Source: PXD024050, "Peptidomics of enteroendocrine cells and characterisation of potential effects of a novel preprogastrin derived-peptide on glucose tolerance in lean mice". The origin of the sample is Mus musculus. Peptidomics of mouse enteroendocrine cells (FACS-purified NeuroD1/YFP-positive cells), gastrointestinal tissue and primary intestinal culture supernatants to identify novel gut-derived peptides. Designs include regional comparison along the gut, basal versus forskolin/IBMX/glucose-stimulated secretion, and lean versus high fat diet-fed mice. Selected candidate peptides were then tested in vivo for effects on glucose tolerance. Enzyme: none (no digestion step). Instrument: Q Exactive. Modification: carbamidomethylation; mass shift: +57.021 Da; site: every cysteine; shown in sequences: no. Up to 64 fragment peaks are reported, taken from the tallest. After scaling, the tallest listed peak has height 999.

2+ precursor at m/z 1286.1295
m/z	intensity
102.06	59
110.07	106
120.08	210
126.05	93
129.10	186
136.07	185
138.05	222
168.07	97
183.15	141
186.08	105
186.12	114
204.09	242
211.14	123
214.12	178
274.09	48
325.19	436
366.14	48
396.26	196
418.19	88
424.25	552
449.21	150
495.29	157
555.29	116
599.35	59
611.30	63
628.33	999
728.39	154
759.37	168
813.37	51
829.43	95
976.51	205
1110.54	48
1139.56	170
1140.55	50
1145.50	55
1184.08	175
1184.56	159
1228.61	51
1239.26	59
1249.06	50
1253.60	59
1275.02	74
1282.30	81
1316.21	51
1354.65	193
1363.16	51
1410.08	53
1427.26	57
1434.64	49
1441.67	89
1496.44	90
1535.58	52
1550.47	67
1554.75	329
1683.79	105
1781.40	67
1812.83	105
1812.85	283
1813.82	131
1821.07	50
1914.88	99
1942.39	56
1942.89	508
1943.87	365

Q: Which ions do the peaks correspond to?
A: 418.19 y4 | 628.33 y6 | 759.37 y7 | 599.35 b5 | 728.39 b6 | 829.43 b7 | 976.51 b8 | 1139.56 b9 | 1253.60 b10 | 1354.65 b11 | 1441.67 b12 | 1554.75 b13 | 1683.79 b14 | 1812.85 b15 | 1943.87 b16 | 1184.08 b20²⁺ | 611.30 y6-NH3 | 325.19 int. PLN | 424.25 int. PLNV | 102.06 immonium E | 120.08 immonium F | 136.07 immonium Y

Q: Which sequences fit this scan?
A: TLRDIETFYNTSIEEMPLNVAD (confidence 90%)

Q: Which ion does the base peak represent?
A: m/z 628.33 is labelled y6, which refers to the last 6 residues (PLNVAD), charge 1+.

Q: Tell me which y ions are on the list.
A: y4, y6 and y7.

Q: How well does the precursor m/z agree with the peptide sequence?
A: The calculated m/z is 1286.1178, so the error is +9.1 ppm.

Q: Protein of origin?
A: Eukaryotic initiation factor 4A-I (Eif4a1, P60843), residues 383 to 404.